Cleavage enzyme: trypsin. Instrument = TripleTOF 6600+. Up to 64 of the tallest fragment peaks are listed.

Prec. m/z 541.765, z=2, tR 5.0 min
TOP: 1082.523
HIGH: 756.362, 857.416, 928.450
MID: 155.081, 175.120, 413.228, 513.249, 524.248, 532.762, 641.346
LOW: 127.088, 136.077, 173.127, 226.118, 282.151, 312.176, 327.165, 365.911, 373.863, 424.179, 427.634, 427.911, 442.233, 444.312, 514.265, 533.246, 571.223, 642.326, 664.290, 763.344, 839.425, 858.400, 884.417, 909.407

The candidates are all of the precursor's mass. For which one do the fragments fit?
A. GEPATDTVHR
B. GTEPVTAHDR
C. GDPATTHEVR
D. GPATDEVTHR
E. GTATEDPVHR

Pick D, GPATDEVTHR.

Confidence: 99%
Marked peaks: 127.088 (a2) | 155.081 (b2) | 175.120 (y1) | 226.118 (b3) | 312.176 (y2) | 327.165 (b4) | 413.228 (y3) | 424.179 (b5-H2O) | 513.249 (y9(2+)) | 532.762 (prec-H2O(2+)) | 533.246 (prec-NH3(2+)) | 641.346 (y5) | 756.362 (y6) | 857.416 (y7) | 928.450 (y8) | 1082.523 (prec)